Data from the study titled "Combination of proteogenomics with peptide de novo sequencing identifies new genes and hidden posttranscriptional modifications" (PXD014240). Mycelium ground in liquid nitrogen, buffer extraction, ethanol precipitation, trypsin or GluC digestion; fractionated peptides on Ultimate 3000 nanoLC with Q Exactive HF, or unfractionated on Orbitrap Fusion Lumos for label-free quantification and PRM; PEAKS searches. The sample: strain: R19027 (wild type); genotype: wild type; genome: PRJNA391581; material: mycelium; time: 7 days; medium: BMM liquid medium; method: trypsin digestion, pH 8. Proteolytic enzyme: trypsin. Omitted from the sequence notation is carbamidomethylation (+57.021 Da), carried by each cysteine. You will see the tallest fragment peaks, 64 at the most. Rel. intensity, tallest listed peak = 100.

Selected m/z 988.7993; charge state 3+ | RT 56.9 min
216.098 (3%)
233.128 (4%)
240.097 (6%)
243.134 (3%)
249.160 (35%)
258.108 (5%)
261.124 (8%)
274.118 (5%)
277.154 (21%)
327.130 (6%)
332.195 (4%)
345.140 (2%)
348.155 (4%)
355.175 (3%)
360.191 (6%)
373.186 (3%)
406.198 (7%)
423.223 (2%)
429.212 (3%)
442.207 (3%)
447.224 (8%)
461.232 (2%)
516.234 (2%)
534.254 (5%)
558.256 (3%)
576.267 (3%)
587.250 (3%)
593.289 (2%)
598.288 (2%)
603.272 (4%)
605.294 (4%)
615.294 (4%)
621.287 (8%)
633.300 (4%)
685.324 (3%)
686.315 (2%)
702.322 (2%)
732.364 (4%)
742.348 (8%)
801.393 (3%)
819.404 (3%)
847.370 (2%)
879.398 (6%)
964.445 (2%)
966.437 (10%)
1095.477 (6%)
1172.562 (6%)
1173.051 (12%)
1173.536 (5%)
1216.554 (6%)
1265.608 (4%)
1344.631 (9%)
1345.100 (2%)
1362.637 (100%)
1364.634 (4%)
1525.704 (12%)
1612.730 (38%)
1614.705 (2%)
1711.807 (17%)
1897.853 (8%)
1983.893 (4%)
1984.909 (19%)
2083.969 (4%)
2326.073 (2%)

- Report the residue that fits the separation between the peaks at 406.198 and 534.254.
  The gap is 128.056, which matches glutamine (Q), residue mass 128.059.

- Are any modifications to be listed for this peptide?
  Negative.

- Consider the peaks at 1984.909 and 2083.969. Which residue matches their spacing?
  Measured gap 99.060 versus residue mass 99.068: a match to valine (V).

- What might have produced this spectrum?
  YLEQSPYVSWVSYPGLESHGSHENAK (confidence 99%)

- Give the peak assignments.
  216.098 internal QS, 233.128 internal PY-CO, 240.097 internal EQ-H2O, 243.134 internal LE, 249.160 a2, 258.108 internal EQ, 261.124 internal PY, 274.118 internal SW, 277.154 b2, 327.130 internal EQS-H2O, 332.195 y3, 345.140 internal EQS, 348.155 internal SPY, 355.175 internal VSW-H2O, 360.191 internal PYV, 373.186 internal VSW, 406.198 b3, 447.224 internal SPYV, 461.232 y4, 534.254 b4, 593.289 a5, 598.288 y5, 603.272 b5-H2O, 621.287 b5, 633.300 y12++, 685.324 y6, 742.348 y7, 879.398 y8, 966.437 y9, 1095.477 y10, 1172.562 y21++, 1265.608 y12, 1344.631 y24++, 1362.637 y13, 1525.704 y14, 1612.730 y15, 1711.807 y16, 1897.853 y17, 1984.909 y18, 2083.969 y19, 2326.073 y21-H2O

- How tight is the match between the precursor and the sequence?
  m/z (calc) = 988.7981; error = +1.2 ppm.

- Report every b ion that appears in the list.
  b2, b3, b4 and b5.

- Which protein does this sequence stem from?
  O-acetylhomoserine aminocarboxypropyltransferase (SMACR_02379, A0A8S8ZSU4), residues 307 to 332.